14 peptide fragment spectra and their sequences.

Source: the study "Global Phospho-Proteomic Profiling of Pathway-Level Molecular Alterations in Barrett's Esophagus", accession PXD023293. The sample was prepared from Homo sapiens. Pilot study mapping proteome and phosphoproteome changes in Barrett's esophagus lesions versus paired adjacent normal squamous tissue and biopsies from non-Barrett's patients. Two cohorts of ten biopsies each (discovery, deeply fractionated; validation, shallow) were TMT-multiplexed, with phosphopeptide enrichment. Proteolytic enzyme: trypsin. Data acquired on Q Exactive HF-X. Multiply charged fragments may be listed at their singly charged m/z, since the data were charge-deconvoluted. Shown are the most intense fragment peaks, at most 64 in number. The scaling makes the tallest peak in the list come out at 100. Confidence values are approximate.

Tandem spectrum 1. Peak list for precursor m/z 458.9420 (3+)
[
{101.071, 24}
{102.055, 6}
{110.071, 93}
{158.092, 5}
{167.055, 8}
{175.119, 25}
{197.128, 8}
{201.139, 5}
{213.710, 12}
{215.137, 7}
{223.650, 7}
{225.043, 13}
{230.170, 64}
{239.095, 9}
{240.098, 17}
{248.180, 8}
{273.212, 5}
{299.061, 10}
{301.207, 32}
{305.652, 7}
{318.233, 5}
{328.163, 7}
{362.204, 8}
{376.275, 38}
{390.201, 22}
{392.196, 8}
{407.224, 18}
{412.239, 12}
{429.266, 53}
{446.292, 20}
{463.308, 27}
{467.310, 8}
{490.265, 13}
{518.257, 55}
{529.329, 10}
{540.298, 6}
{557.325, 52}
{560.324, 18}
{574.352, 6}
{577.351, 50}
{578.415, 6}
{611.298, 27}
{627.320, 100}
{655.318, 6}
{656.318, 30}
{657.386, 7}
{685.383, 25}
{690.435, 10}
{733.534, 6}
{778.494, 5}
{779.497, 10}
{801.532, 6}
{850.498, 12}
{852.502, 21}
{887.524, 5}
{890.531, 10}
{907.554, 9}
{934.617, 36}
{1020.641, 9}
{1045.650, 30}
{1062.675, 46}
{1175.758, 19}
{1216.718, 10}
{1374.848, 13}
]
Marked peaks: 376.275 y_1, 463.308 y_2, 577.351 y_3, 690.435 y_4, 301.207 b_1, 429.266 b_2, 557.325 b_3, 685.383 b_4, 560.324 y_3-NH3, 412.239 b_2-NH3, 540.298 b_3-NH3, 273.212 a_1, 529.329 a_3, 657.386 a_4, 101.071 imm(Q), 230.170 whole tag
Likeliest peptide: [+229.1629]-AQQQLNSK[+229.1629]
Confidence: 99%
Calculated monoisotopic mass: 1373.8033 Da

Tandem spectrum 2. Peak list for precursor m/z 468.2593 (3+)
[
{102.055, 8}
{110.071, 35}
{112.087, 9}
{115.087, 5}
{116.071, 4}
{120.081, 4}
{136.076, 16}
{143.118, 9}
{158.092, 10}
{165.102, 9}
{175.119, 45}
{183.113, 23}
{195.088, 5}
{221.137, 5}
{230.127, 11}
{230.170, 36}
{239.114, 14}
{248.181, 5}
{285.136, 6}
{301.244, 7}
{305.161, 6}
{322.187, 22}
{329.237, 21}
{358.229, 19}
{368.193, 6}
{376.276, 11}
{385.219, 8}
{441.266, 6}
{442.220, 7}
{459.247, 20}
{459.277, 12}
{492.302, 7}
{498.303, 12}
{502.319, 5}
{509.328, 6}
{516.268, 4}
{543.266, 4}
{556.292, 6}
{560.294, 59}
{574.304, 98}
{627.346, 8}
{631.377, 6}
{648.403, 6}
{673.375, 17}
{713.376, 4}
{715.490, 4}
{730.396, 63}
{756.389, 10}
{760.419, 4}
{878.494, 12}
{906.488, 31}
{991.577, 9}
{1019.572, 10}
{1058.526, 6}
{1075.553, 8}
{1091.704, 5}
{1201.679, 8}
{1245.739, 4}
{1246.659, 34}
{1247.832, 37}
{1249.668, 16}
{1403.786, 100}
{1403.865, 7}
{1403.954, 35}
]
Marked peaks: 175.119 y_1, 322.187 y_2, 459.247 y_3, 230.127 y_3++, 560.294 y_4, 358.229 b_1, 459.277 b_2, 574.304 b_3, 673.375 b_4, 730.396 b_5, 158.092 y_1-NH3, 305.161 y_2-NH3, 442.220 y_3-NH3, 543.266 y_4-NH3, 441.266 b_2-H2O, 556.292 b_3-H2O, 239.114 internal-TH, 285.136 internal-HF, 110.071 imm(H), 112.087 imm(R-NH3), 120.081 imm(F), 230.170 whole tag
Likeliest peptide: [+229.1629]-QTDVGITHFR
Confidence: 99%
Calculated monoisotopic mass: 1401.7568 Da

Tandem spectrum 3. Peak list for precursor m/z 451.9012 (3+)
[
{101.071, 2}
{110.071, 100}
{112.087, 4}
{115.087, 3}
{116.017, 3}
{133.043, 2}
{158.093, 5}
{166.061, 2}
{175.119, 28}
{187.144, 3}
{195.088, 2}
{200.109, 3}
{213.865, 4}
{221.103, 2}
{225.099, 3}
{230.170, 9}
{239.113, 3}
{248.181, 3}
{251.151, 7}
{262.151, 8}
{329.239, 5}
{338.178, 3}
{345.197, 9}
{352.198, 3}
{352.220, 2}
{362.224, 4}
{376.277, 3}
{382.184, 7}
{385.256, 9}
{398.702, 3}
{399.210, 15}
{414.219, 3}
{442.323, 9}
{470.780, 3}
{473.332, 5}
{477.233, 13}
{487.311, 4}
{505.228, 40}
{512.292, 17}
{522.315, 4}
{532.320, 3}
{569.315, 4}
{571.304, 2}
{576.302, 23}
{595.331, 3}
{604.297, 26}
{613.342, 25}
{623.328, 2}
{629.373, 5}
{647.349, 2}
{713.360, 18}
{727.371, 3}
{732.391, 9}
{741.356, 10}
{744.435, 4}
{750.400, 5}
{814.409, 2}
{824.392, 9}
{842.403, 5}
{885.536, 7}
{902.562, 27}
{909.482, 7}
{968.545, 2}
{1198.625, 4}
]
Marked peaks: 175.119 y_1, 262.151 y_2, 399.210 y_3, 200.109 y_3++, 512.292 y_4, 613.342 y_5, 750.400 y_6, 345.197 b_1, 505.228 b_2, 604.297 b_3, 741.356 b_4, 842.403 b_5, 158.093 y_1-NH3, 382.184 y_3-NH3, 595.331 y_5-H2O, 732.391 y_6-H2O, 824.392 b_5-H2O, 477.233 a_2, 576.302 a_3, 713.360 a_4, 814.409 a_5, 221.103 internal-HT-H2O, 225.099 internal-HS, 239.113 internal-HT, 251.151 internal-LH, 352.198 internal-HTL, 110.071 imm(H), 112.087 imm(R-NH3), 133.043 imm(C(cam)), 230.170 whole tag
Likeliest peptide: [+229.1629]-DC[+57.0215]VHTLHSR
Confidence: 99%
Calculated monoisotopic mass: 1352.6822 Da

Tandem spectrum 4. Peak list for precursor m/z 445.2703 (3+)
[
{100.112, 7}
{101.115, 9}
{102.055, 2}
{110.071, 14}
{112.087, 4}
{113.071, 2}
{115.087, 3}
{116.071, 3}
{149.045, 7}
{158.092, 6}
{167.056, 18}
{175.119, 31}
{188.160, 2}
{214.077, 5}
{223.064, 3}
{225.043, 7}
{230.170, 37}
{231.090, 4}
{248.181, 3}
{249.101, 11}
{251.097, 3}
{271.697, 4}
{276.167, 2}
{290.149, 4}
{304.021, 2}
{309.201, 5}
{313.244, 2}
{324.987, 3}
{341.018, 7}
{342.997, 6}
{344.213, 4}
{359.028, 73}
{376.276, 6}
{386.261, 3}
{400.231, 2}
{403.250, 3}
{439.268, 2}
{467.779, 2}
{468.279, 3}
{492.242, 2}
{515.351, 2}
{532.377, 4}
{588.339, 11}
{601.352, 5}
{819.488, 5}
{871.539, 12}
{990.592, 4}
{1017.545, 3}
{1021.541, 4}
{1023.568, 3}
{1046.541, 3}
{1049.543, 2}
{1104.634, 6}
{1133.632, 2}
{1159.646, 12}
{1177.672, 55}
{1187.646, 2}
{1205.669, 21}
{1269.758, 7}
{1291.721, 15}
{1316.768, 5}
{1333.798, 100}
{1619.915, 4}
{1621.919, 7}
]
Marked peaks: 175.119 y_1, 532.377 y_2, 990.592 y_7, 344.213 b_1, 601.352 b_4, 158.092 y_1-NH3, 515.351 y_2-NH3, 403.250 a_2, 439.268 p-H2O+++, 1333.798 p, 112.087 imm(R-NH3), 230.170 whole tag
Likeliest peptide: [+229.1629]-NSLGNSK[+229.1629]R
Confidence: 90%
Calculated monoisotopic mass: 1332.7879 Da

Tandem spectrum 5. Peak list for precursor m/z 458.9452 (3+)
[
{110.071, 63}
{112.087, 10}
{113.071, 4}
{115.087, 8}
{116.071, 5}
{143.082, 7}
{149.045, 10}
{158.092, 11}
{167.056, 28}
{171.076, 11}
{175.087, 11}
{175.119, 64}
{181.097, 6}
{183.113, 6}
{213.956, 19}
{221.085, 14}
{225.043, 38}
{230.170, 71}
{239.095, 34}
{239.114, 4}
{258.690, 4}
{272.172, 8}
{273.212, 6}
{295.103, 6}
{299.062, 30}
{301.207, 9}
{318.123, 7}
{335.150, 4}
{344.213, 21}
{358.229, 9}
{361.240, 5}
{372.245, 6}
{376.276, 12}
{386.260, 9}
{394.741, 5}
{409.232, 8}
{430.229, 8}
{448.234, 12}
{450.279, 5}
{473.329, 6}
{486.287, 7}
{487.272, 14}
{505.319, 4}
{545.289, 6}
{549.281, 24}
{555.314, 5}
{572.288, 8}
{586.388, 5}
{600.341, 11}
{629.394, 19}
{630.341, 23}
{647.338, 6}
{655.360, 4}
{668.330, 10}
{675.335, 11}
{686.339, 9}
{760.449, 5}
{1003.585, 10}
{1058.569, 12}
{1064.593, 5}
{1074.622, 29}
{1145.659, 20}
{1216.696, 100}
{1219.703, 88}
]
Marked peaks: 175.119 y_1, 1003.585 y_9, 1074.622 y_10, 301.207 b_1, 372.245 b_2, 486.287 b_4, 630.341 b_6, 158.092 y_1-NH3, 629.394 y_4-NH3, 555.314 b_5-H2O, 273.212 a_1, 112.087 imm(R-NH3), 230.170 whole tag
Likeliest peptide: [+229.1629]-AAGGSGVGGK[+229.1629]R
Confidence: 99%
Calculated monoisotopic mass: 1373.8145 Da

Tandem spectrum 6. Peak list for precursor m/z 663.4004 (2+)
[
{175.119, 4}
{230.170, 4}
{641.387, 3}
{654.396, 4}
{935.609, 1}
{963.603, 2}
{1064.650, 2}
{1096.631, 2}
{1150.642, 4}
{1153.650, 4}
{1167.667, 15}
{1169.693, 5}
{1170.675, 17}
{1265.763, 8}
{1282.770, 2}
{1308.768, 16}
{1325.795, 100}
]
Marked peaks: 175.119 y_1, 963.603 b_5, 1064.650 b_6, 935.609 a_5, 654.396 p-H2O++, 1325.795 p, 230.170 whole tag
Likeliest peptide: [+229.1629]-GYK[+229.1629]GVTSR
Confidence: 90%
Calculated monoisotopic mass: 1324.7869 Da

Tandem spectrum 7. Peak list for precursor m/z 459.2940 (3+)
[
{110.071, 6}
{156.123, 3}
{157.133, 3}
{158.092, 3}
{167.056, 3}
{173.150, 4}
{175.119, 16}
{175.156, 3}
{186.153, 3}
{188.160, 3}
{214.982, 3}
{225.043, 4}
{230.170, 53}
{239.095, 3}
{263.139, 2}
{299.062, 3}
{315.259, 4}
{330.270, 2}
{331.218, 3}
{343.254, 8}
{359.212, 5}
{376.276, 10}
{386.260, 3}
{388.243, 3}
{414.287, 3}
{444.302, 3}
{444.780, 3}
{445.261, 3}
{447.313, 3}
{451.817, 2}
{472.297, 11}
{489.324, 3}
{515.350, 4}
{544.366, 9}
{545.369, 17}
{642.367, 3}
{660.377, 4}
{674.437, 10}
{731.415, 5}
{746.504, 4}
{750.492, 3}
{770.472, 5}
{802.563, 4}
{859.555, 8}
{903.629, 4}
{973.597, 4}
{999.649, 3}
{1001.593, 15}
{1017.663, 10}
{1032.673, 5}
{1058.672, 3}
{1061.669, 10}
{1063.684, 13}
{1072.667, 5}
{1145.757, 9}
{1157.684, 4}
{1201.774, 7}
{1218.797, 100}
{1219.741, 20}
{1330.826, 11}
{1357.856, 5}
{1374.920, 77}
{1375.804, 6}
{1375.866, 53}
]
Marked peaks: 175.119 y_1, 1017.663 y_7, 359.212 b_1, 472.297 b_2, 660.377 b_4, 731.415 b_5, 158.092 y_1-NH3, 515.350 y_2-NH3, 999.649 y_7-H2O, 642.367 b_4-H2O, 331.218 a_1, 444.302 a_2, 1375.866 p, 230.170 whole tag
Likeliest peptide: [+229.1629]-EITSAIK[+229.1629]R
Confidence: 90%
Calculated monoisotopic mass: 1374.8600 Da

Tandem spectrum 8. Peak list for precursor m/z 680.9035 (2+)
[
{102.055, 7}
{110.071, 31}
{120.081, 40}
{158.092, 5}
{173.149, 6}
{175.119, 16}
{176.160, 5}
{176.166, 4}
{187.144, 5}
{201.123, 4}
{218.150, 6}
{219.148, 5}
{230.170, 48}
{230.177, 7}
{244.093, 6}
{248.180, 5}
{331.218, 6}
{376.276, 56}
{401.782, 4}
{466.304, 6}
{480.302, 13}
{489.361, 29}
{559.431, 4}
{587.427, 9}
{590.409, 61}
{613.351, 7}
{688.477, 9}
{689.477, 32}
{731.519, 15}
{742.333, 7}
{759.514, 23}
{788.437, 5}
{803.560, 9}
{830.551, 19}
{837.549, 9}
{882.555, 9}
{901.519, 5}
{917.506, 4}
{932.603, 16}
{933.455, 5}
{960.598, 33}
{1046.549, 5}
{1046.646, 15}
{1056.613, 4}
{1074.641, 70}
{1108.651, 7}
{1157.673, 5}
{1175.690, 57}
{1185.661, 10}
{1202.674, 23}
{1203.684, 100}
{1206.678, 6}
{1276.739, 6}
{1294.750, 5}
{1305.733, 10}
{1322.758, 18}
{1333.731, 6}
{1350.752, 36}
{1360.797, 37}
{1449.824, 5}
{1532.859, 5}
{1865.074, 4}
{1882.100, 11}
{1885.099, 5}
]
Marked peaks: 175.119 y_1, 917.506 y_8, 331.218 b_1, 788.437 b_5, 901.519 b_6, 158.092 y_1-NH3, 1360.797 p, 102.055 imm(E), 230.170 whole tag
Likeliest peptide: [+229.1629]-TIEQSLLATR
Confidence: 90%
Calculated monoisotopic mass: 1359.7925 Da

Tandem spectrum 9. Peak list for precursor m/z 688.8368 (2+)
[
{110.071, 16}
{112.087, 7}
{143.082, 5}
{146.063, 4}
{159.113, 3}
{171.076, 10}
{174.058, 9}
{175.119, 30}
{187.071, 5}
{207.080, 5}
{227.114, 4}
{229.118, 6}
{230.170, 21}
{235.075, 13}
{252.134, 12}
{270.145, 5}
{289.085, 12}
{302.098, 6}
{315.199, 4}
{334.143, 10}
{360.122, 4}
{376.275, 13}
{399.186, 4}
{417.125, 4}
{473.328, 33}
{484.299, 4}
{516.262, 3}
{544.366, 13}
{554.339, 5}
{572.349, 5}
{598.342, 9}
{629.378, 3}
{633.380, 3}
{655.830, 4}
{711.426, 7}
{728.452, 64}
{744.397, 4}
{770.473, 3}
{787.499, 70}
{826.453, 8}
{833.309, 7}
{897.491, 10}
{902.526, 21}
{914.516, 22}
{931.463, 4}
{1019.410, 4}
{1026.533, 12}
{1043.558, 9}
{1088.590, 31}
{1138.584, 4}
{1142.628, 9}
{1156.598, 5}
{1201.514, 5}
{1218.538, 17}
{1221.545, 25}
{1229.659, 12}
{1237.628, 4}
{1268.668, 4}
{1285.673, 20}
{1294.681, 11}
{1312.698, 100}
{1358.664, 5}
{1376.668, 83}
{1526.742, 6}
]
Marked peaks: 376.275 y_1, 473.328 y_2, 544.366 y_3, 787.499 y_5, 902.526 y_6, 1088.590 y_8, 174.058 b_1, 289.085 b_2, 360.122 b_3, 833.309 b_7, 770.473 y_5-NH3, 146.063 a_1, 1376.668 p, 302.098 internal-DAD, 417.125 internal-DADD, 112.087 imm(R-NH3), 230.170 whole tag
Likeliest peptide: [+42.0106]-MDADDSRAPK[+229.1629]
Confidence: 99%
Calculated monoisotopic mass: 1375.6605 Da

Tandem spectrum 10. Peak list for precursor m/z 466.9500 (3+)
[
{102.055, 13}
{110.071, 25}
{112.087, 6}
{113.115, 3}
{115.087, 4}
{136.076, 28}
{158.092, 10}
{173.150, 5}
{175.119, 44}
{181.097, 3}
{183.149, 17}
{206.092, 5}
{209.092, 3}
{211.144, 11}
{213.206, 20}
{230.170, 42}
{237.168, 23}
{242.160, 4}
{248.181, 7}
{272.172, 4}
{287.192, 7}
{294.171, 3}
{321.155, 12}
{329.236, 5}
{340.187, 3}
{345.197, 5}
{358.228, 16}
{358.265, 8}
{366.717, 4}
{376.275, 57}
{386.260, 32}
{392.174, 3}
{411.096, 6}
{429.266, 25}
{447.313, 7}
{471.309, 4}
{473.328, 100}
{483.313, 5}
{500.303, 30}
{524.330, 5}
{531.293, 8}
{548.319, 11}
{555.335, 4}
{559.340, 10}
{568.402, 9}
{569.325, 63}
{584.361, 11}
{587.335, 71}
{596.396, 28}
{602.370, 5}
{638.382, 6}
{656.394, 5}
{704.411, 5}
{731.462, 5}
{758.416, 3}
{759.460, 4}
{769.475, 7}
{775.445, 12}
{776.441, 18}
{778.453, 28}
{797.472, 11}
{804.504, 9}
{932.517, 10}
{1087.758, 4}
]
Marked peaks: 376.275 y_1, 473.328 y_2, 237.168 y_2++, 602.370 y_3, 358.228 b_1, 429.266 b_2, 500.303 b_3, 587.335 b_4, 797.472 b_6, 358.265 y_1-H2O, 584.361 y_3-H2O, 569.325 b_4-H2O, 559.340 a_4, 769.475 a_6, 183.149 internal-PL-CO, 211.144 internal-PL, 340.187 internal-PLE, 102.055 imm(E), 230.170 whole tag
Likeliest peptide: [+229.1629]-QAASPLEPK[+229.1629]
Confidence: 99%
Calculated monoisotopic mass: 1397.8284 Da

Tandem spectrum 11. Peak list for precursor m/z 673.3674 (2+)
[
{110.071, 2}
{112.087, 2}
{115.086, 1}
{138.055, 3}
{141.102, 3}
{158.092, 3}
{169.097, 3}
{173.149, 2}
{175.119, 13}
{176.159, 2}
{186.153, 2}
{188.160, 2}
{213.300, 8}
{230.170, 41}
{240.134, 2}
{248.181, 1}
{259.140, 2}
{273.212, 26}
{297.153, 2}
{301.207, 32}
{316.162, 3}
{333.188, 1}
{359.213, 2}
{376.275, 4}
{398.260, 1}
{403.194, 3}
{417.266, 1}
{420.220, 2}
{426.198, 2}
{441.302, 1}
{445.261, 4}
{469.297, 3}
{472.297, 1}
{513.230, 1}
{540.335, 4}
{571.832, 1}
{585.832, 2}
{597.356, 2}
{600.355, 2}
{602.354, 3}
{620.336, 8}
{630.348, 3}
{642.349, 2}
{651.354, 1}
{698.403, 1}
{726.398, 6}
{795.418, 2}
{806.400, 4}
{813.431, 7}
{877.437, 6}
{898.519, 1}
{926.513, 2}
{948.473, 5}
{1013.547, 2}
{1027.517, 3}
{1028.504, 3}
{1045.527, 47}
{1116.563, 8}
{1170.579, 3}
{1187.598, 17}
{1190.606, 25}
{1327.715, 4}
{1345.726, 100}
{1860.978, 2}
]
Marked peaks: 175.119 y_1, 333.188 y_3, 420.220 y_4, 620.336 y_6, 806.400 y_8, 877.437 y_9, 948.473 y_10, 1045.527 y_11, 301.207 b_1, 398.260 b_2, 469.297 b_3, 540.335 b_4, 597.356 b_5, 726.398 b_6, 813.431 b_7, 926.513 b_8, 1013.547 b_9, 158.092 y_1-NH3, 259.140 y_2-NH3, 316.162 y_3-NH3, 403.194 y_4-NH3, 1027.517 y_11-H2O, 1028.504 y_11-NH3, 795.418 b_7-H2O, 273.212 a_1, 441.302 a_3, 698.403 a_6, 898.519 a_8, 1345.726 p, 141.102 internal-PA-CO, 169.097 internal-PA, 240.134 internal-PAA, 426.198 internal-PAAGE, 513.230 internal-PAAGES, 112.087 imm(R-NH3), 230.170 whole tag
Likeliest peptide: [+229.1629]-APAAGESLSGTR
Confidence: 99%
Calculated monoisotopic mass: 1344.7200 Da

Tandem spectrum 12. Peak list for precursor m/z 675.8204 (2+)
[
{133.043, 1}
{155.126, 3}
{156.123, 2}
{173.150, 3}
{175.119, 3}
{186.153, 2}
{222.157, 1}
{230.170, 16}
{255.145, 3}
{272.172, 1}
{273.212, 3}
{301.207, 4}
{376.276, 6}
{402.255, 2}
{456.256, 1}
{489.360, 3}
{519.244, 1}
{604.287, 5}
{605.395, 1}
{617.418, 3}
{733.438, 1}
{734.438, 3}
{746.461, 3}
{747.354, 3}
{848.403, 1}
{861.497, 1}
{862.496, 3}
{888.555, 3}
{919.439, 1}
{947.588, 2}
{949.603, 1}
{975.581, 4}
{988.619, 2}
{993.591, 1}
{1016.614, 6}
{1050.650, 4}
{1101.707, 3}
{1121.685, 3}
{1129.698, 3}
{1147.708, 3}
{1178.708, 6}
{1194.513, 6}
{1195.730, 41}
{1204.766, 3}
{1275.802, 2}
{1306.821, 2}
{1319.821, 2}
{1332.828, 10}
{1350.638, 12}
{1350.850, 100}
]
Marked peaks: 175.119 y_1, 272.172 y_2, 604.287 y_5, 519.244 b_2, 747.354 b_4, 848.403 b_5, 919.439 b_6, 255.145 y_2-NH3, 1350.638 p, 133.043 imm(C(cam)), 230.170 whole tag
Likeliest peptide: [+229.1629]-C[+57.0215]ELDTAC[+57.0215]PR
Confidence: 90%
Calculated monoisotopic mass: 1349.6271 Da

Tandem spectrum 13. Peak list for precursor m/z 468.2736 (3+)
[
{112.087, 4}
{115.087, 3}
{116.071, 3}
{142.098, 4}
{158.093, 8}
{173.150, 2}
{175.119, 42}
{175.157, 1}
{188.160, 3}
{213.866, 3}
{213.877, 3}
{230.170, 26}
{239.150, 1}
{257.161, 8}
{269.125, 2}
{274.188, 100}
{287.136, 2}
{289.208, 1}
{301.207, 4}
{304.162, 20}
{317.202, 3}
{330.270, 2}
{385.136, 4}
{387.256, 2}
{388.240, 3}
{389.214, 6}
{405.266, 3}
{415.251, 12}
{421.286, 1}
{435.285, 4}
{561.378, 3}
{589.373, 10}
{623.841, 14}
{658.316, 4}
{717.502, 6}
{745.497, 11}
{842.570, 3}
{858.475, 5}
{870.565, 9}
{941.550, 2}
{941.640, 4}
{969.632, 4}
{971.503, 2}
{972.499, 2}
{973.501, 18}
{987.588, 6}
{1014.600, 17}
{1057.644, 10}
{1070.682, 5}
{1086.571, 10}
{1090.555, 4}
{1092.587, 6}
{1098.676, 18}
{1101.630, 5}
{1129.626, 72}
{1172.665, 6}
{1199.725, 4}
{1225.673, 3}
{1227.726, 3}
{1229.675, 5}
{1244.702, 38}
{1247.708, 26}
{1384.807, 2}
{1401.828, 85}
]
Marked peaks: 175.119 y_1, 274.188 y_2, 389.214 y_3, 658.316 y_6, 317.202 b_1, 388.240 b_2, 745.497 b_3, 1014.600 b_6, 1129.626 b_7, 158.093 y_1-NH3, 257.161 y_2-NH3, 289.208 a_1, 717.502 a_3, 1101.630 a_7, 385.136 internal-PGDD, 112.087 imm(R-NH3), 230.170 whole tag
Likeliest peptide: [+229.1629]-SAK[+229.1629]PGDDVR
Confidence: 99%
Calculated monoisotopic mass: 1401.7982 Da

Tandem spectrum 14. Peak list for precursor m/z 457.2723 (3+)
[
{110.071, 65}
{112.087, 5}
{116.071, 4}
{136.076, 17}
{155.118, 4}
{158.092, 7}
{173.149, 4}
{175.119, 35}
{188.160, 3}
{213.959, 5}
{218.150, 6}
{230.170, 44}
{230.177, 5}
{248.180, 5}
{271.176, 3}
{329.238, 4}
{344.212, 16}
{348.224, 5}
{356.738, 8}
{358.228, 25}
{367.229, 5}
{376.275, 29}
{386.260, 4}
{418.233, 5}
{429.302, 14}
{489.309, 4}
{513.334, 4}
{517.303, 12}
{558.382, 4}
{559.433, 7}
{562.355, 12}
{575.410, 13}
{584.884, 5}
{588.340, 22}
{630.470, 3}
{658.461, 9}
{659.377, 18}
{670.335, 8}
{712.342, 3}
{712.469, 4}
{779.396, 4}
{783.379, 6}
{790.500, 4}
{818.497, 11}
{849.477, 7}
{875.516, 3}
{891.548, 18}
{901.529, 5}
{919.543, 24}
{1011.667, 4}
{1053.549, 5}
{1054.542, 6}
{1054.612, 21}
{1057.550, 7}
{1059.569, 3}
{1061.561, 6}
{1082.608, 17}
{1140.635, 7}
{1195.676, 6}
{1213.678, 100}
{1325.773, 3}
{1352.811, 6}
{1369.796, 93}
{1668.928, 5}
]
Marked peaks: 175.119 y_1, 712.342 y_5, 783.379 y_6, 658.461 b_2, 818.497 b_3, 919.543 b_4, 1082.608 b_5, 1195.676 b_6, 158.092 y_1-NH3, 271.176 y_2-NH3, 901.529 b_4-H2O, 559.433 a_1, 630.470 a_2, 790.500 a_3, 891.548 a_4, 1054.612 a_5, 1369.796 p, 112.087 imm(R-NH3), 136.076 imm(Y), 230.170 whole tag
Likeliest peptide: [+229.1629]-K[+229.1629]AC[+57.0215]TYIR
Confidence: 99%
Calculated monoisotopic mass: 1368.7953 Da